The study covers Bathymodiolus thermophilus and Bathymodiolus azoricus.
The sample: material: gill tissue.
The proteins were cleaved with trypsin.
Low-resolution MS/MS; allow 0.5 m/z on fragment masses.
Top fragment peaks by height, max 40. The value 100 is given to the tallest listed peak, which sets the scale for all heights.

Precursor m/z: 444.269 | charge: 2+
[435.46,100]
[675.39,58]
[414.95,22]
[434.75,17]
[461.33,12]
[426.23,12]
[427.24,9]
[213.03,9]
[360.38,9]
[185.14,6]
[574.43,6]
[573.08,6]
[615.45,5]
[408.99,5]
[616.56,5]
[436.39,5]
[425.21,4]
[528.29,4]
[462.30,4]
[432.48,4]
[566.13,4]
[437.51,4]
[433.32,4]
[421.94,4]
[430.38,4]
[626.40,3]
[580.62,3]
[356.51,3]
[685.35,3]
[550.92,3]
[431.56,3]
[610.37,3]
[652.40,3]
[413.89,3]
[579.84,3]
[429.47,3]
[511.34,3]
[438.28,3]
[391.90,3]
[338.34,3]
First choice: VITLTANR [very strong, 98%]
Modifications: none | Bond coverage: 4 of 7 | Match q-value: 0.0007 | Measured neutral mass: 886.523 Da | Residues whose order the peaks leave open: V1-I2, A6-R8
Annotation: 185.14 -> a_2, 213.03 -> b_2, 360.38 -> y_3, 435.46 -> precursor-H2O²⁺, 461.33 -> y_4, 462.30 -> y_4 iso1, 528.29 -> b_5, 574.43 -> y_5, 675.39 -> y_6